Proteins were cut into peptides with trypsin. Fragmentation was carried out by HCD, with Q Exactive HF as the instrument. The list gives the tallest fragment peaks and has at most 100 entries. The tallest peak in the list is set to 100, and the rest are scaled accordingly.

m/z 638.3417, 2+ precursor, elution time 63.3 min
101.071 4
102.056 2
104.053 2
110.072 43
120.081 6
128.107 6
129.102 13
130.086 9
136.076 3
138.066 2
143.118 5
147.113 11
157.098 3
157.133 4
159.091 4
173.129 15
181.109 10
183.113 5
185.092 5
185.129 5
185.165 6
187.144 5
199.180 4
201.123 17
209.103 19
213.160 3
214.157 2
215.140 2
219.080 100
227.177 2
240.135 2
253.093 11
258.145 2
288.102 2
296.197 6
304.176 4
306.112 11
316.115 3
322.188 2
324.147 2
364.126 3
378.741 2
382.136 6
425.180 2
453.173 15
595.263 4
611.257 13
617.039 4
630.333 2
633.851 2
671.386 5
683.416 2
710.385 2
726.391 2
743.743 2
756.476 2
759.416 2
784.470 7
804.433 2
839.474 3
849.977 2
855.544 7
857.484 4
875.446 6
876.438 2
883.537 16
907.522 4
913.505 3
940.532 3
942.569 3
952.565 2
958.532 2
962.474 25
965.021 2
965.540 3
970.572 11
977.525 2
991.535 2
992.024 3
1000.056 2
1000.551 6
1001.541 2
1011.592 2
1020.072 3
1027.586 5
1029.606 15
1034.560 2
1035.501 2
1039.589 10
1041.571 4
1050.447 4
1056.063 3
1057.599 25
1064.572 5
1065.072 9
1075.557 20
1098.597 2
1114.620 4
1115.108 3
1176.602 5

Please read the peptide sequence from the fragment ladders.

For the precursor at m/z 638.3417 in charge state 2+, the neutral mass is 1274.669 Da.

y series | from C-terminus | start H2O + H+ (19.018):
y2 219.080: +200.062 = a gap that fits A + E, or C + P (order open)
y3 306.112: +87.032 = S
y 875.446: +569.334 = an unassigned stretch
y 962.474: +87.028 = S
y 1075.557: +113.083 = L/I
y 1176.602: +101.045 = T
MH+ exceeds the last y ion by 99.07, corresponding to V

Reading the b ions from the N-terminus, with a proton (1.007) as the start:
b2 201.123: +200.116 = a gap that fits L/I + S, or T + V (order open)
b 671.386: +470.263 = an unassigned stretch
b 784.470: +113.084 = L/I
b 883.537: +99.067 = V
b 970.572: +87.035 = S
b 1057.599: +87.027 = S
From the final b ion to the whole peptide (MH+ minus water): 200.07 = a gap that fits A + E, or C + P (order open)

From b 671.386, y 875.446 and the neutral mass: 270.15 = a gap that fits N + R (order open)

What the steps support is VTLS[270.15]LVSS[200.062]; they leave the rest open. L is written for L/I.

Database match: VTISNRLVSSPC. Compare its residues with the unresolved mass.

270.15 = NR (calculated 270.144)
200.062 = PC (calculated 200.062)
Total: 1274.665 Da calculated, 1274.669 Da from the precursor.

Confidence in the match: very strong
Annotation:
219.080	y2 +PC
306.112	y3 +S
875.446	y8
962.474	y9 +S
1075.557	y10 +I
1176.602	y11 +T
201.123	b2 +VT
671.386	b6
784.470	b7 +L
883.537	b8 +V
970.572	b9 +S
1057.599	b10 +S
288.102	y3-H2O
183.113	b2-H2O
296.197	b3-H2O
952.565	b9-H2O
1039.589	b10-H2O
173.129	a2
756.476	a7
855.544	a8
942.569	a9
1029.606	a10
157.098	int. SP-CO
185.092	int. SP
185.165	int. LV-CO
187.144	int. TI-CO
213.160	int. LV
215.140	int. TI